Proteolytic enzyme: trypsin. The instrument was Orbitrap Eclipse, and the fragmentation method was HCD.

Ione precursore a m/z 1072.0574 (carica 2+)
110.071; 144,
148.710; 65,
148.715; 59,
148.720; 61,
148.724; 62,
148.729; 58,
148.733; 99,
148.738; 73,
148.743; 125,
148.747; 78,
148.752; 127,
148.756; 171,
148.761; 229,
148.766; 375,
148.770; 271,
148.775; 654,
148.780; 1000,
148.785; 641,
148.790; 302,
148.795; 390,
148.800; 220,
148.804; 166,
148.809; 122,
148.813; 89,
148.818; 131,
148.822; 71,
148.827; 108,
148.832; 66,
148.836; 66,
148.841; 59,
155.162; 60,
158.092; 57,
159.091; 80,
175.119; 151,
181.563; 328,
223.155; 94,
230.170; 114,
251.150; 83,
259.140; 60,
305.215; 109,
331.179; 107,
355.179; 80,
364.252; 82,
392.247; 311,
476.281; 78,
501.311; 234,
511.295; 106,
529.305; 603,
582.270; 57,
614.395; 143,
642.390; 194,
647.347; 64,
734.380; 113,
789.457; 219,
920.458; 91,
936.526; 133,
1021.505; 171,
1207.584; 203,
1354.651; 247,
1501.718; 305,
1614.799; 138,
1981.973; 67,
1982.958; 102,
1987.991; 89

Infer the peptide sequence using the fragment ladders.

Precursor neutral mass is 2142.100 Da (m/z 1072.0574, charge state 2+).

Starting from water plus a proton (19.018), the y series reads from the C-terminus:
y1 175.119: +156.101 = R
y 476.281: +301.162 = a gap, left open
y 647.347: +171.066 = possibly G + N (order not shown)
y 734.380: +87.033 = S
y 920.458: +186.078 = W
y 1021.505: +101.047 = T
y 1207.584: +186.079 = W
y 1354.651: +147.067 = F
y 1501.718: +147.067 = F
y 1614.799: +113.081 = L/I
What remains between the final y ion and the whole peptide (MH+)? 528.31 = possibly H + S, after taking off the terminal +304.21 (order not shown)

b series | from N-terminus | start H+ (1.007):
b1 392.247: +391.240 = S with the terminal +304.21
b2 529.305: +137.058 = H
b3 642.390: +113.085 = L/I
b4 789.457: +147.067 = F
b5 936.526: +147.069 = F

Putting the steps together: (tmtpro)-SHLFFWTWS[171.066 Da][301.162 Da]R. This is not a full sequence. Any L could be I.

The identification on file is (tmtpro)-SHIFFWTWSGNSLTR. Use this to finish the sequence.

- GN: calculated 171.064, observed 171.066
- SLT: calculated 301.164, observed 301.162
The whole peptide comes to 2142.097 Da, against 2142.100 measured.

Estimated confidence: 99%
Annotated peaks:
ion	m/z
b2	529.31
b1	392.25
y12	1501.72
y11	1354.65
a2	501.31
b4	789.46
y10	1207.58
b3	642.39
y9	1021.51
y1	175.12
imm H	110.07
a3	614.40
y13	1614.80
b5	936.53
y7	734.38
whole tag	305.22
b2-H2O	511.30
y8	920.46
a1	364.25
imm W	159.09
y4	476.28
y6	647.35
y2-NH3	259.14
y1-NH3	158.09
int. FFWT	582.27